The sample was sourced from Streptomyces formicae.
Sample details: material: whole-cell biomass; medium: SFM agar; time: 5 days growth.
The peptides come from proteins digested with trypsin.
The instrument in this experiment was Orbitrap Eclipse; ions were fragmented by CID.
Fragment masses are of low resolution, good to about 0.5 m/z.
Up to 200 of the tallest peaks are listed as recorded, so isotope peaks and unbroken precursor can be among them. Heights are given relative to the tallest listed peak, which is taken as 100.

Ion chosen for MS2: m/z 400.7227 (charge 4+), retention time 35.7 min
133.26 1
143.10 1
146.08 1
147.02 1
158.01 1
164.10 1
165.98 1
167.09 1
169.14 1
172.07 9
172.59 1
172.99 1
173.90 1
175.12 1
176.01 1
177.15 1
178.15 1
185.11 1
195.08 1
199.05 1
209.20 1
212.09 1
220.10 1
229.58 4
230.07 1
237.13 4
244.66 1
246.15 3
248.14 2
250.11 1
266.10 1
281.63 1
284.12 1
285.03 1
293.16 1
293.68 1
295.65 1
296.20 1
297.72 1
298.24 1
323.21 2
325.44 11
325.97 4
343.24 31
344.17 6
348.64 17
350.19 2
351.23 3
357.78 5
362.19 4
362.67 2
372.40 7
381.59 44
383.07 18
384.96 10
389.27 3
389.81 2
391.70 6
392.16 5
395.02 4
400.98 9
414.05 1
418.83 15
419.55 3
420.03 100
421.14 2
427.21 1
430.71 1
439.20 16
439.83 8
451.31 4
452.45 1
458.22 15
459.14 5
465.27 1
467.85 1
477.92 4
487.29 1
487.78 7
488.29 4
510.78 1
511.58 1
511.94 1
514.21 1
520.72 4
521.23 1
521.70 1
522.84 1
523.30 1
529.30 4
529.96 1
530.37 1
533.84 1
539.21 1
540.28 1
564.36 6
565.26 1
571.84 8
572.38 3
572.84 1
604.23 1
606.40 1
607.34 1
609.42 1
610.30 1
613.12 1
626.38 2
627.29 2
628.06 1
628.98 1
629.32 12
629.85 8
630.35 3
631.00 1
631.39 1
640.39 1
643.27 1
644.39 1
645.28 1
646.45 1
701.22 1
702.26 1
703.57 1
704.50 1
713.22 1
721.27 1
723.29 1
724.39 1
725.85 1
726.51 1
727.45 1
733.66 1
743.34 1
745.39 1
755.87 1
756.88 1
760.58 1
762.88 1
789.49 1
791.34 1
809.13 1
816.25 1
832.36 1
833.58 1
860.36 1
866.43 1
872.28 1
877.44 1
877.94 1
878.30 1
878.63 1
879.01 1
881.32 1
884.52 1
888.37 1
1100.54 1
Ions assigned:
172.07  y(3)++
229.58  y(4)++
246.15  y(2)
343.24  y(3)
362.19  y(7)++
381.59  b(8)+++
383.07  b(4)++
418.83  y(8)++
420.03  b(9)+++
439.20  b(5)++
458.22  y(4)
459.14  y(4) isotope
529.30  y(5)
571.84  b(8)++
626.38  y(6)
629.32  b(9)++
Putative IDs:
  (+304.21)-ANHHLPPADPAR | 99%
Elemental formula: C64[13C]7H111N21[15N]2O19 | Theoretical neutral mass: 1598.8602 Da | Matched intensity: 58% | Bonds covered: 7 of 11 | Protein's organism: Streptomyces formicae | Stretches of unproven order: A1-H4, A11-R12